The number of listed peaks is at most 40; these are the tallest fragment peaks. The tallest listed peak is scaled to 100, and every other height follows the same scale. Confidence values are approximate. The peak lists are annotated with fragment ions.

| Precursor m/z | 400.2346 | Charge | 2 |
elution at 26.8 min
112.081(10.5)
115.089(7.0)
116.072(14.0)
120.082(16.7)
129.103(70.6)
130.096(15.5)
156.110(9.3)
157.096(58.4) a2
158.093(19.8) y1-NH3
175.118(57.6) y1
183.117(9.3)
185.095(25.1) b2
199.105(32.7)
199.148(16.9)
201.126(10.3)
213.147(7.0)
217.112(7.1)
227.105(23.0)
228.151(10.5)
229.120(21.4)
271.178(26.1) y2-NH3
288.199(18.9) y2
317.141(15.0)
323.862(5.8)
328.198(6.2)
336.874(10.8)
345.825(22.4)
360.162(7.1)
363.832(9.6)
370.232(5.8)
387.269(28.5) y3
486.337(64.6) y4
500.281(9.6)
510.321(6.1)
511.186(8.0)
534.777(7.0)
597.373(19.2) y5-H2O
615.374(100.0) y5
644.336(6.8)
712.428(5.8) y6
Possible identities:
#1 SPEVVLR: 99%
Modifications: none
Elemental formula: C35H62N10O11
Monoisotopic mass: 798.4600 Da
Mass error: -6.6 ppm
Share of listed intensity explained: 51%
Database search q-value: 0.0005
From protein: Acyl-CoA hydrolase (Cgl2586, Q8NMI7)
Neutral mass: 798.455 Da
Order taken from the database: none

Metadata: This sample is of Corynebacterium glutamicum ATCC 13032 origin. Sample details: strain: ATCC 13032; genotype: wild type; material: cells; medium: glucose minimal medium; time: late exponential phase; treatment: regular iron; dose: 36 µM iron. Proteins were digested with trypsin. These spectra were measured on TripleTOF 6600.